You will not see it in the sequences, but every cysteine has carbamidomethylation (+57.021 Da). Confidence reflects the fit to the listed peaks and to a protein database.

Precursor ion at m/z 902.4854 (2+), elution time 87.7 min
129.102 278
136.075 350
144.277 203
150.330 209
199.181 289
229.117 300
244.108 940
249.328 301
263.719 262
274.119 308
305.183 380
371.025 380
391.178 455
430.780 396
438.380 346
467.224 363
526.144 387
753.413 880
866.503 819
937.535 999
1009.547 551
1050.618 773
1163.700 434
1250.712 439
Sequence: GWFYSLLAISTFITGK
Certainty: near certain
Modified residues: none
Chemical formula: C89H130N18O22
Calculated mass: 1802.9607 Da
Error: -2.5 ppm
Intensity explained: 57%
Cleavages seen: 8 of 15
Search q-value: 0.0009
From protein: Isoleucine--tRNA ligase (ileS, E6MJP1)
Organism: Pseudoramibacter alactolyticus
Precursor neutral mass: 1802.956 Da
Marked peaks:
129.102 278 y1-H2O+
136.075 350 Imm-Y
144.277 203 n/a
150.330 209 n/a
199.181 289 n/a
229.117 300 n/a
244.108 940 b2+
249.328 301 n/a
263.719 262 n/a
274.119 308 n/a
305.183 380 y3+
371.025 380 n/a
391.178 455 b3+
430.780 396 n/a
438.380 346 n/a
467.224 363 n/a
526.144 387 n/a
753.413 880 y7+
866.503 819 y8+
937.535 999 y9+
1009.547 551 n/a
1050.618 773 y10+
1163.700 434 y11+
1250.712 439 n/a

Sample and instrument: Species in the dataset: Anaerostipes caccae and Pseudoramibacter alactolyticus. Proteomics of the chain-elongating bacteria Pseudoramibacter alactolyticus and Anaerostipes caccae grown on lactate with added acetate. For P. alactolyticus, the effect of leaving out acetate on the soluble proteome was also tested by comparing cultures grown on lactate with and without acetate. Sample conditions: material: cells; time: mid-exponential phase. Digestion protease: trypsin. Fragmentation by HCD; spectra measured on Q Exactive.